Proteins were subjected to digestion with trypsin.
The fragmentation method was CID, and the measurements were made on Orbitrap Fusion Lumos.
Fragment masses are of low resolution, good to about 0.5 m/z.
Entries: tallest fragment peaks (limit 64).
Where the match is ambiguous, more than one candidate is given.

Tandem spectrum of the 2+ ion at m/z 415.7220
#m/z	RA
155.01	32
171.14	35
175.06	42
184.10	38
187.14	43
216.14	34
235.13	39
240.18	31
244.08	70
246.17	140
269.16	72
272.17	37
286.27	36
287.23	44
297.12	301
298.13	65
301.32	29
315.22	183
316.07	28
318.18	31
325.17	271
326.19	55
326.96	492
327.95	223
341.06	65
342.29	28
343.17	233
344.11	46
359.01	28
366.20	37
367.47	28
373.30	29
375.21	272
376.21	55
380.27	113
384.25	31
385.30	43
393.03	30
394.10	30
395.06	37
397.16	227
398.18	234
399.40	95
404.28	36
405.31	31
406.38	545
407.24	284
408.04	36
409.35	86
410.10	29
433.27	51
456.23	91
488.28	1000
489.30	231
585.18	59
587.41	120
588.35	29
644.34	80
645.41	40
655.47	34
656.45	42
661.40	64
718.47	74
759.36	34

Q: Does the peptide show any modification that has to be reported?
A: No modification to report.

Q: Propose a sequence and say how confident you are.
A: EAAAIEAR, good

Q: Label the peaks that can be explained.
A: 175.06 is y1 | 244.08 is a3 | 246.17 is y2 | 272.17 is b3 | 325.17 is b4-H2O | 343.17 is b4 | 375.21 is y3 | 376.21 is y3 M+1 | 406.38 is precursor-H2O 2+ | 456.23 is b5 | 488.28 is y4 | 489.30 is y4 M+1 | 656.45 is b7

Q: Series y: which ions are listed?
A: y1, y2, y3 and y4.

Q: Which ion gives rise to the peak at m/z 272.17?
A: mz=272.17; ion=b3; description=the first 3 residues (EAA), charge 1+

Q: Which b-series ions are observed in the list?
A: b3, b4, b5 and b7.

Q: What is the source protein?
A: RIB43A-like with coiled-coils protein 1 (RIBC1, Q8N443, Homo sapiens), residues 12 to 19.